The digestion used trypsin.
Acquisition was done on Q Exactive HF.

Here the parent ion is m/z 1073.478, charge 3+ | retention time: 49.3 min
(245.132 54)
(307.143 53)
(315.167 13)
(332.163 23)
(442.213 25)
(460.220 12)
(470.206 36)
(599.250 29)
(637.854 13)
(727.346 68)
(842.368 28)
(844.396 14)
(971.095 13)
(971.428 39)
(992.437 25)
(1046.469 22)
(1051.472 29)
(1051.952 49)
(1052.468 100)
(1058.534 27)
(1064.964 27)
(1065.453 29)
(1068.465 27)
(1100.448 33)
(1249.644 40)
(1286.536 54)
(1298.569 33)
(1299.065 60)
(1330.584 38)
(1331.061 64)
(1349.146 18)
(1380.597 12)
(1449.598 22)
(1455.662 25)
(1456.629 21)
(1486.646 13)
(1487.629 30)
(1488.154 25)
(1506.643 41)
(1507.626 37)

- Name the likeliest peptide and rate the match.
  LMSQVSNAARPWSM[Oxidation]HGYWEEDKEYC[Carbamidomethyl]K - near certain

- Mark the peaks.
  307.14 (y2), 470.21 (y3), 599.25 (y4), 727.35 (y5), 842.37 (y6), 971.43 (y7), 1100.45 (y8), 1286.54 (y9), 1449.60 (y10), 1506.64 (y11), 1330.58 (y21++), 1487.63 (y24++), 245.13 (b2), 332.16 (b3), 460.22 (b4), 1058.53 (b10), 1456.63 (b24++), 1298.57 (y21-CH4SO++), 442.21 (b4-H2O), 1051.47 (b18-NH3++), 315.17 (internal SQV), 1299.07 (y21-CH4SO++ 13C)

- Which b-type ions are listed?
  b2, b3, b4, b10 and b24.

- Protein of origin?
  Alpha-2-macroglobulin (DPMN_107739, A0A9D4K7I7), residues 752 to 777.

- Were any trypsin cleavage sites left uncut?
  Number missed: 1, directly after K22.

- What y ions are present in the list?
  y2, y3, y4, y5, y6, y7, y8, y9, y10, y11, y21 and y24.